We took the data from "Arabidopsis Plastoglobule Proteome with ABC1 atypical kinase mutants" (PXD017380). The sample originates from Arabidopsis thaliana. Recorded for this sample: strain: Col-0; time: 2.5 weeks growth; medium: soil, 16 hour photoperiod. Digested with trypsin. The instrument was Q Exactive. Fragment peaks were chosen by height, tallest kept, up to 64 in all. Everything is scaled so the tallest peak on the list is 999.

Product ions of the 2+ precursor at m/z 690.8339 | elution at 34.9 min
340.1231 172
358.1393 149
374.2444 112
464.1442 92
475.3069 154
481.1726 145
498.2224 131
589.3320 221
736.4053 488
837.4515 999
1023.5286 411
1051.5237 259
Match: ENNWTFNTNLK
Confidence: almost certain
Runners-up: n/a
Mods: none; Elemental formula: C61H89N17O20; Calculated mass: 1379.6470 Da; Precursor mass error: +4.5 ppm; Matched intensity: 77%; Neutral mass: 1379.653 Da
Labelled peaks: 837.4515 (y7); 736.4053 (y6); 1023.5286 (y8); 589.3320 (y5); 340.1231 (b3-H2O); 358.1393 (b3); 374.2444 (y3)